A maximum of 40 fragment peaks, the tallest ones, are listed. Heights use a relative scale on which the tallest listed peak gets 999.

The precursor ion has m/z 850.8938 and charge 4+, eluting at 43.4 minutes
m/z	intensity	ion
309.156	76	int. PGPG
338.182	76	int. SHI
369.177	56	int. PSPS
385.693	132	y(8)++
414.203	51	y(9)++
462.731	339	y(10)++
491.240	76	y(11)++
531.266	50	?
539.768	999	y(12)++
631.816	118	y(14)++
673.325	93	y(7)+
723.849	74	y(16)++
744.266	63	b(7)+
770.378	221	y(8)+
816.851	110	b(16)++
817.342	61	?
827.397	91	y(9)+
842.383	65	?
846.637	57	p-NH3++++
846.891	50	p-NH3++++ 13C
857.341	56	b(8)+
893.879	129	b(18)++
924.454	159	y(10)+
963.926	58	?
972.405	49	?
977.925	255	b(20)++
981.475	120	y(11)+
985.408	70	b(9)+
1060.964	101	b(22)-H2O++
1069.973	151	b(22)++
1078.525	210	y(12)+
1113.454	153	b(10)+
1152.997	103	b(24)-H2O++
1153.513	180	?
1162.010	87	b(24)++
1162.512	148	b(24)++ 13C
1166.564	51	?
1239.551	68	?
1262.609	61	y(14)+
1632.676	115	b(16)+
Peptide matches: {"DSDMASHIQQPGGHGNPGPAPSPSPGPGPGPGASER": "90%"}
Calculated monoisotopic mass: 3399.5287 Da
Protein match: Asc-type amino acid transporter 1 (Slc7a10, P63115)
Protein positions: 4-39
Organism: Mus musculus
Neutral mass: 3399.546 Da

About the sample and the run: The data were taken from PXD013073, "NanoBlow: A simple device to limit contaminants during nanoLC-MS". The sample material stems from Mus musculus. Sample details: material: brain tryptic digest; dose: 100 ng peptide injected. Digestion enzyme: trypsin. Instrument = Q Exactive; fragmentation = HCD.